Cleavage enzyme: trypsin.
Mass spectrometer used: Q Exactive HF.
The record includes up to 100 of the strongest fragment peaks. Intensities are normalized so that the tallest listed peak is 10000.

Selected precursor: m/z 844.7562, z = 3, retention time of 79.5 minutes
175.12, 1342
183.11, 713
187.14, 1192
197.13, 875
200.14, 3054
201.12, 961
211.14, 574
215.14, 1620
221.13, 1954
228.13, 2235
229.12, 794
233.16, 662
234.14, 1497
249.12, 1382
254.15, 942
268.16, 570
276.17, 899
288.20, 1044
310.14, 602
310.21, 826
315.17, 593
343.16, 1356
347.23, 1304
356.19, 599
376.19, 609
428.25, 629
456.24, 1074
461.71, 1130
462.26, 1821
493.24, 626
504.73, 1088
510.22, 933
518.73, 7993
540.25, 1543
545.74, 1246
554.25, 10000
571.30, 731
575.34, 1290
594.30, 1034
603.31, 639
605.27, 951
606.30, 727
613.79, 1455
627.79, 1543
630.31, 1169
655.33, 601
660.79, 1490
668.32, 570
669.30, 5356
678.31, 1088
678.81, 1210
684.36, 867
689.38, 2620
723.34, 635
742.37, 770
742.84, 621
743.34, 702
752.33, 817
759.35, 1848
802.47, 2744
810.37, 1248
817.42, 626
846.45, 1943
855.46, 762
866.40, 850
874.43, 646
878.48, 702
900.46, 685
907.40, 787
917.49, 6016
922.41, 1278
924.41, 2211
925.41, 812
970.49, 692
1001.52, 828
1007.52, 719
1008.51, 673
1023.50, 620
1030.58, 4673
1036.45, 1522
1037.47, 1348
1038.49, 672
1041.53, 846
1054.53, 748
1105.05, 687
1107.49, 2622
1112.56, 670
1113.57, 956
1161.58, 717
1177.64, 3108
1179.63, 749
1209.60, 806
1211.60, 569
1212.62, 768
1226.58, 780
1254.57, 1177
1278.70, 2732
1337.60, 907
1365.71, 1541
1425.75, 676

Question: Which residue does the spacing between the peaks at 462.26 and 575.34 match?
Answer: Spacing 113.08 -> leucine or isoleucine (L/I), residue mass 113.08.

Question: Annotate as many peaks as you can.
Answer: b9++ at 554.25; b8++ at 518.73; y8+ at 917.49; b11-H2O++ at 669.30; y9+ at 1030.58; y10+ at 1177.64; a2+ at 200.14; y7+ at 802.47; y11+ at 1278.70; b9+ at 1107.49; y6+ at 689.38; b2+ at 228.13; internal FT-CO at 221.13; b6+ at 759.35; y4+ at 462.26; b10++ at 627.79; b8+ at 1036.45; y2+ at 234.14; internal FT at 249.12; internal DLN at 343.16; y3+ at 347.23; y5+ at 575.34; b7+ at 922.41; b9-NH3++ at 545.74; b11++ M+1 at 678.81; b10+ at 1254.57; b5+ at 630.31; b7++ at 461.71; b11++ at 678.31; internal LDLN at 456.24; internal LS at 201.12; b8-NH3++ at 510.22; b11-H2O+ at 1337.60; y20++ at 1209.60; internal LD at 229.12; internal LS-H2O at 183.11; b12-H2O++ M+1 at 743.34; y8-NH3+ at 900.46; y12+ at 1425.75; b4+ at 493.24; b12-H2O++ at 742.84; internal FLD at 376.19; b3+ at 356.19

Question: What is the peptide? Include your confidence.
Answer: NLQHHEYNAFTFLDLNLDLSK
How sure: 99%
Also possible: -